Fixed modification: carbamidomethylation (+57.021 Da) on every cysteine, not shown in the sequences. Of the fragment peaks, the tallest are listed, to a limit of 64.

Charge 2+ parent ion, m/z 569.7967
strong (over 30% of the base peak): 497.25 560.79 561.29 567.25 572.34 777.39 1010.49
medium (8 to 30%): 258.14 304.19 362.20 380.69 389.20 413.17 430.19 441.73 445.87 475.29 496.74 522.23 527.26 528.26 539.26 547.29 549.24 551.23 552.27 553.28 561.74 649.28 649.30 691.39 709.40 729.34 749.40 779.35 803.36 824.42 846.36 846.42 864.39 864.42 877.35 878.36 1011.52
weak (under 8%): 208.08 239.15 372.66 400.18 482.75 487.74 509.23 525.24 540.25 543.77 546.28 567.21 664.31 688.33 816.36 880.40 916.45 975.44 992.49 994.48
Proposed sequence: KGEDHPLSQK
Assignment confidence: 0.50
Next best: KGEDHPISQK, 0.50
Leucine and isoleucine cannot be told apart here.
Neutral mass: 1137.579 Da
Fragment matches under the best match: 362.20 [y3+ +SQK], 475.29 [y4+ +L], 572.34 [y5+ +P], 709.40 [y6+ +H], 824.42 [y7+ +D], 1010.49 [y9+ +GE], 430.19 [b4+], 567.25 [b5+ +H], 664.31 [b6+ +P], 777.39 [b7+ +L], 389.20 [b7++], 864.42 [b8+ +S], 992.49 [b9+ +Q], 496.74 [b9++], 258.14 [y2-NH3+], 691.39 [y6-H2O+], 413.17 [b4-NH3+], 549.24 [b5-H2O+], 487.74 [b9-H2O++], 539.26 [a5+], 749.40 [a7+], 560.79 [precursor-H2O++], 561.29 [precursor-NH3++]

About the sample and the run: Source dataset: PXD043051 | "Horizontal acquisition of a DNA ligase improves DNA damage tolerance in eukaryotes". Species sampled: Adineta vaga. Conditions of this sample: material: whole animal soluble protein extract. Digestion of the proteins employed trypsin. For these measurements the instrument was timsTOF Pro.